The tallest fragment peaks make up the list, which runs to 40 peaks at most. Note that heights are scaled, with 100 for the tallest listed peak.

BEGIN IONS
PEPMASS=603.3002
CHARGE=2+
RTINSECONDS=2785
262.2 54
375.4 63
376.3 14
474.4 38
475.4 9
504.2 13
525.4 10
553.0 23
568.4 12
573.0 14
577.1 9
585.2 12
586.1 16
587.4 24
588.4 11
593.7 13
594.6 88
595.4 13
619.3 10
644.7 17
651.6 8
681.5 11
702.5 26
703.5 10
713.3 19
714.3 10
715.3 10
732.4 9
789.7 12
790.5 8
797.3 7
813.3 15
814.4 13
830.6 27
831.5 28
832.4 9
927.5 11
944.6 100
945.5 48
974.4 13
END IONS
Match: TC[Carbamidomethyl]NQDLVLSR
Est. probability: 99%
Next best: none
Modifications: carbamidomethylation on C2; Calculated monoisotopic mass: 1204.5870 Da; Mass error: -1.0 ppm; Backbone bonds with an ion: 7 of 9; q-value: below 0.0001; Order taken from the database: L8-R10
Peaks accounted for: {"262.2": "b2 or y2", "375.4": "y3", "474.4": "y4", "475.4": "y4 M+1", "504.2": "b4", "553.0": "y9^2+", "587.4": "y5", "588.4": "y5 M+1", "594.6": "prec-H2O^2+", "619.3": "b5", "702.5": "y6", "703.5": "y6 M+1", "732.4": "b6", "830.6": "y7", "831.5": "b7", "832.4": "b7 M+1", "927.5": "b8-NH3 or y8-NH3", "944.6": "y8", "945.5": "y8 M+1"}

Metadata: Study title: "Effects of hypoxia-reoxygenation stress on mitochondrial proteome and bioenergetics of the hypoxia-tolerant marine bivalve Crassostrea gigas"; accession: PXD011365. The sample originates from Magallana gigas. Experimental condition: material: gill mitochondria; extract: phosphoprotein-enriched mitochondrial proteins. enzyme=trypsin. Which fragmentation method? CID. Fragment masses are of low resolution, good to about 0.5 m/z.